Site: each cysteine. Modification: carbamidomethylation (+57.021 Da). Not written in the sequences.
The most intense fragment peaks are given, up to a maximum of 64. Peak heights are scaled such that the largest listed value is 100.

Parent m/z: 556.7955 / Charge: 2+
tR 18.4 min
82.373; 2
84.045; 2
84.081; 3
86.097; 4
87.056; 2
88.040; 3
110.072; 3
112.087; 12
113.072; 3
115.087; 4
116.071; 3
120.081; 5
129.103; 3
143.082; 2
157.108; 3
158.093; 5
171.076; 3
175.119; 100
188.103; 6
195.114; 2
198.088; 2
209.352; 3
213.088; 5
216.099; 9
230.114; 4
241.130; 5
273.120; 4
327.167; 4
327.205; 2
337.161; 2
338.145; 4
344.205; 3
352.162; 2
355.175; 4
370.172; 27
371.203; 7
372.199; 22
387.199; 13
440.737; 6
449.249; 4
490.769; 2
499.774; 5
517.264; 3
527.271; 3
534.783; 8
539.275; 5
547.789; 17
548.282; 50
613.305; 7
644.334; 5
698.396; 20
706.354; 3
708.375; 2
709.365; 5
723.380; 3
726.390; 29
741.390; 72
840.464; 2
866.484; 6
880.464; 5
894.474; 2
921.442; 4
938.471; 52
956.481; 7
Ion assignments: 86.097 -> imm L/I | 87.056 -> a1 | 88.040 -> imm D | 112.087 -> imm R-NH3 | 157.108 -> y1-H2O | 158.093 -> y1-NH3 | 175.119 -> y1 | 188.103 -> a2 | 198.088 -> b2-H2O | 213.088 -> int(PD) | 216.099 -> b2 | 273.120 -> y2-NH3 | 344.205 -> a3 | 355.175 -> b3-NH3 | 370.172 -> y3-NH3 | 371.203 -> y7++ | 372.199 -> b3 | 387.199 -> y3 | 440.737 -> y8-NH3++ | 449.249 -> y8++ | 490.769 -> y9-H2O++ | 499.774 -> y9++ | 547.789 -> p-H2O++ | 548.282 -> p-NH3++ | 613.305 -> b6 | 644.334 -> y6 | 698.396 -> a7 | 708.375 -> b7-H2O | 709.365 -> b7-NH3 | 723.380 -> y7-H2O | 726.390 -> b7 | 741.390 -> y7 | 880.464 -> y8-NH3 | 921.442 -> b9-NH3 | 938.471 -> b9
Ranking:
1. NTRPSGIPDR (confidence 0.99)
Modified residues: none
Molecular formula: C45H77N17O16
Calculated monoisotopic mass: 1111.5734 Da
Precursor mass error: +2.7 ppm
Share of listed intensity explained: 84%
Backbone bonds with an ion: 7 of 9
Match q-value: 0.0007
Measured neutral mass: 1111.576 Da

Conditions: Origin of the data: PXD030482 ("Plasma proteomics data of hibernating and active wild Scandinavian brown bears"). Sample source (organism): Ursus arctos arctos. Experimental condition: material: blood plasma (EDTA); extract: 50K MWCO filter permeate. The digest was prepared with trypsin. How were the spectra acquired? On Q Exactive HF, using HCD.